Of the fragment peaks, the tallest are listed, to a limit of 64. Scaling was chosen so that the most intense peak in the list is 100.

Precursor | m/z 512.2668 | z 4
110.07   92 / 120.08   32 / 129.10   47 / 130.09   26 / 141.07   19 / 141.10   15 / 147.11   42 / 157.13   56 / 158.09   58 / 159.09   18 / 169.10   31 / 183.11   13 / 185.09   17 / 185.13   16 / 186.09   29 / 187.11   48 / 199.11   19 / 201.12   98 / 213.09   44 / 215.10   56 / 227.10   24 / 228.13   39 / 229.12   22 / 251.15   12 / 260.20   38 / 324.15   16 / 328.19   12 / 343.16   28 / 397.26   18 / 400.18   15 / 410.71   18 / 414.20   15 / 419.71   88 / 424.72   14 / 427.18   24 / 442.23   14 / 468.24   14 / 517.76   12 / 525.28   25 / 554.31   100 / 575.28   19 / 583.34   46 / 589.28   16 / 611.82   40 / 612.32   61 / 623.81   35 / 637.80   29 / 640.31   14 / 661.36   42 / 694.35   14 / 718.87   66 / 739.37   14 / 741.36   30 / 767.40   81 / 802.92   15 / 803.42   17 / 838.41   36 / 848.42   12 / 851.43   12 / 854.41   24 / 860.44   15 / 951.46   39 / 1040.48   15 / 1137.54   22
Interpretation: VDINAPDVDVRGPDWHLK
Reliability: very strong, 99%
Modified residues: none
Precursor error: +2.5 ppm
Matched intensity: 44%
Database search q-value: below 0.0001
Source protein: Neuroblast differentiation-associated protein AHNAK (AHNAK, Q09666)
Location: 3914-3931
Annotation: y9++ = 554.31, immonium H = 110.07, y13++ = 767.40, y12++ = 718.87, b2 = 215.10, a2 = 187.11, y1-H2O = 129.10, y4 = 583.34, y11++ = 661.36, y1 = 147.11, y10++ = 611.82, y2 = 260.20, int. DIN = 343.16, y1-NH3 = 130.09, int. PDVD = 427.18, y3 = 397.26, immonium W = 159.09, y14++ M+1 = 803.42, y14++ = 802.92, int. DINA = 414.20, b4 = 442.23, b3 = 328.19, y15-NH3++ = 851.43

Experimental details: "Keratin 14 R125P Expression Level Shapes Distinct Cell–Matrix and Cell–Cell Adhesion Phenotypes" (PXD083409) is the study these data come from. organism=Homo sapiens. Conditions of this sample: material: integrin adhesion complexes from keratinocytes; time: 72 h culture; extract: DTBP-crosslinked integrin adhesion complex isolation, in-gel trypsin digestion. Proteins were cut into peptides with trypsin. Acquired on Q Exactive HF.